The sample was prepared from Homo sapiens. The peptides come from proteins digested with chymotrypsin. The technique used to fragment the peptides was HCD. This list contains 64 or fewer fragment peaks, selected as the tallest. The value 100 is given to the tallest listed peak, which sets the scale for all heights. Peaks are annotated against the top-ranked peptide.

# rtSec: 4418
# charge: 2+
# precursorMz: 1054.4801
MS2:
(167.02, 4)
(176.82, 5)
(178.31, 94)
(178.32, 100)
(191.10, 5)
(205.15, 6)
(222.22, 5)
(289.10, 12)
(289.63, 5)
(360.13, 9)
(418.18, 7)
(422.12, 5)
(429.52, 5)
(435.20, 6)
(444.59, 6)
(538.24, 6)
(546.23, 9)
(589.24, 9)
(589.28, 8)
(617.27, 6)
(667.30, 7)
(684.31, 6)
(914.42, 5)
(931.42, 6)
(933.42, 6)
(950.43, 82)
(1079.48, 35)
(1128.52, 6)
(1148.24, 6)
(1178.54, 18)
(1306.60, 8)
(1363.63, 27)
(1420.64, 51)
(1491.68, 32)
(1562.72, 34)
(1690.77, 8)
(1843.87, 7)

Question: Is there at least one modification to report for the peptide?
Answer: Yes, the following: carbamidomethylation on C4 and deamidation on N16.

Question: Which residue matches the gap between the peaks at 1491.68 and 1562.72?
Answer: The step is 71.04; alanine (A) has residue mass 71.04 and matches it.

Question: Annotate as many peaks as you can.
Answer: C(+57.02)Q internal (289.10), AC(+57.02)Q internal (360.13), b(4) (418.18), b(5) (546.23), a(6) (589.28), b(6) (617.27), y(5) (667.30), PWRN(+0.98)E internal (684.31), y(7) (950.43), y(8) (1079.48), y(9) (1178.54), y(10) (1306.60), y(11) (1363.63), y(12) (1420.64), y(13) (1491.68), y(14) (1562.72), y(15) (1690.77)

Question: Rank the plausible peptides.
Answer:
#1 VSAC(+57.02)QAAGGQVEPWRN(+0.98)ETF (very likely, 95%)

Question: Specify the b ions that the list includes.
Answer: b4, b5 and b6.

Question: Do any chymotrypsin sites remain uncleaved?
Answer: 1: after W14.

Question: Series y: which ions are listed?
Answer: y5, y7, y8, y9, y10, y11, y12, y13, y14 and y15.